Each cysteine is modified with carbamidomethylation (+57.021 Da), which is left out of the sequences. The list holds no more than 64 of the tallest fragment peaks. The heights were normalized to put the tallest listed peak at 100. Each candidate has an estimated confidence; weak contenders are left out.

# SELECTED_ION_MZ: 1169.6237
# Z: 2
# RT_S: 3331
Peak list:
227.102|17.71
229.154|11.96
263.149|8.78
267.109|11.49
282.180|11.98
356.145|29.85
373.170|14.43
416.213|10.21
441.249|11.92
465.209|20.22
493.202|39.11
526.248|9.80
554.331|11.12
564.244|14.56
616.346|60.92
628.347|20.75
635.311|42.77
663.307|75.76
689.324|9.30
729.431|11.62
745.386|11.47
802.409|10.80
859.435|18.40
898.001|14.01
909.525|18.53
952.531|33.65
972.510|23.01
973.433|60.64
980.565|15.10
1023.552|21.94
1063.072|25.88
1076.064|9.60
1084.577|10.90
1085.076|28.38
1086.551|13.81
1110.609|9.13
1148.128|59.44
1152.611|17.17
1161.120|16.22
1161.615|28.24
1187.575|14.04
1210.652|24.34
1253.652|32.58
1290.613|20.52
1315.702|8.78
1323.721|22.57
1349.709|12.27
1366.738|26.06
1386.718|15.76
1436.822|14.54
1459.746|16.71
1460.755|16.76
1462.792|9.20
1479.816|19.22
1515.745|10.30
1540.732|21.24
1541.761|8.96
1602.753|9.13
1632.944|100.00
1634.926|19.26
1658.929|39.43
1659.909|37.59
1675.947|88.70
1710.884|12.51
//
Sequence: VAPEEHPVLLTEAPLNPK[+43.0058]ANR, 75%; else another sequence or form, 25%
Neutral mass: 2337.233 Da
Fragment ions: y5 (628.347) | y8 (952.531) | y9 (1023.552) | y10 (1152.611) | y11 (1253.652) | y12 (1366.738) | y13 (1479.816) | y15 (1675.947) | y19(2+) (1084.577) | b5 (526.248) | b6 (663.307) | b8 (859.435) | b9 (972.510) | b12 (1315.702) | b13 (1386.718) | b16 (1710.884) | y12-NH3 (1349.709) | y13-NH3 (1462.792) | y15-NH3 (1658.929) | y16-H2O(2+) (898.001) | y19-NH3(2+) (1076.064) | a6 (635.311) | p-NH3(2+) (1161.120) | internal APL (282.180) | internal PEE (356.145) | internal PEEH (493.202) | internal PEEHPV (689.324) | p-NH3(2+) M+1 (1161.615)

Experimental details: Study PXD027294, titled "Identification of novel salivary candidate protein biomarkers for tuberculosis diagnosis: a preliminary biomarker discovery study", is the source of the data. The analysed material came from Homo sapiens. Digestion was done with trypsin. Recorded with HCD fragmentation (instrument: Q Exactive).